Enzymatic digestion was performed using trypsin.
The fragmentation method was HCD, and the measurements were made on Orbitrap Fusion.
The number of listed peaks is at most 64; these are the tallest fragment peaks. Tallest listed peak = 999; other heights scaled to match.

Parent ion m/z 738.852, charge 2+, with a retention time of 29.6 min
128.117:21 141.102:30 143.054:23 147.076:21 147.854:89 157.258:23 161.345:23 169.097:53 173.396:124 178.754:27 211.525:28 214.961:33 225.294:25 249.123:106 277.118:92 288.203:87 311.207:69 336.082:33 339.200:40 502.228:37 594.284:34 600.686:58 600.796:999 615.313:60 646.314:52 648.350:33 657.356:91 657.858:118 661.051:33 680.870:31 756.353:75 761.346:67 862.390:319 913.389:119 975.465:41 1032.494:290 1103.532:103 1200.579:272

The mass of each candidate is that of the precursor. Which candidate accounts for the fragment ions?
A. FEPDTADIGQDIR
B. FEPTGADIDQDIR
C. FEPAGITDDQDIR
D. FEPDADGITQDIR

Option C, FEPAGITDDQDIR. Looking at matched b and y ions, we get 5 for A, 6 for B, 12 for C and 5 for D.

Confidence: firm, 99%
Annotated peaks: 600.796 y11(2+); 862.390 y7; 1032.494 y9; 1200.579 y11; 249.123 a2; 1103.532 y10; 277.118 b2; 288.203 y2; 761.346 y6; 615.313 b6; 169.097 internal PA; 646.314 y5; 975.465 y8; 339.200 internal PAGI; 502.228 b5; 141.102 internal PA-CO